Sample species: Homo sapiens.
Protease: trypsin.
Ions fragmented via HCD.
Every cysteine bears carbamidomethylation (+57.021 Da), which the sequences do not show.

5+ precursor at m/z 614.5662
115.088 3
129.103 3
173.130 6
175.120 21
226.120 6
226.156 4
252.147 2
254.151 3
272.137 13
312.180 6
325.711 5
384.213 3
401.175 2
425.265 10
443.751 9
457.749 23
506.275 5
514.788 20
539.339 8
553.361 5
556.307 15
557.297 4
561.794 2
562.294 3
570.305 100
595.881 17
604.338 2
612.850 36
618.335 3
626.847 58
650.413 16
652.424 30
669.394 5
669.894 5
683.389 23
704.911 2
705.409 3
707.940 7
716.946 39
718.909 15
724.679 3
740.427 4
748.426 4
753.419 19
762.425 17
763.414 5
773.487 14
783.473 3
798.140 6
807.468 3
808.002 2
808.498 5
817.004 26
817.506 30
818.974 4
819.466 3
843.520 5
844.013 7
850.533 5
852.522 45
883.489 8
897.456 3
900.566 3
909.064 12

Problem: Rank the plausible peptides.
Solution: RDERPLFPQILASIELLARSLPKIHR
Confidence: 99%

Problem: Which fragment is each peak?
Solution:
y1: 175.120
y2: 312.180
y3: 425.265
y4: 553.361
y5: 650.413
y5^2: 325.711
y7: 850.533
y9^2: 539.339
y10^2: 595.881
y11^2: 652.424
y12^2: 716.946
y13^2: 773.487
y14^2: 817.004
y15^2: 852.522
y16^2: 909.064
b2: 272.137
b6^2: 384.213
b7^2: 457.749
b8^2: 506.275
b9^2: 570.305
b10^2: 626.847
b11^2: 683.389
b12^2: 718.909
b13^2: 762.425
b14^2: 818.974
b15^2: 883.489
b19^3: 740.427
y12-18^2: 707.940
y14-18^2: 808.002
y14-17^2: 808.498
y15-18^2: 843.520
y15-17^2: 844.013
b7-17: 897.456
b9-17^2: 561.794
b10-17^2: 618.335
b13-18^2: 753.419
internal PQ: 226.120
internal PK: 226.156
b9-17^2 isotope: 562.294
y14^2 isotope: 817.506

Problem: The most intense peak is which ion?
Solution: m/z 570.305 is b9^2: the first 9 residues (RDERPLFPQ), charge 2+.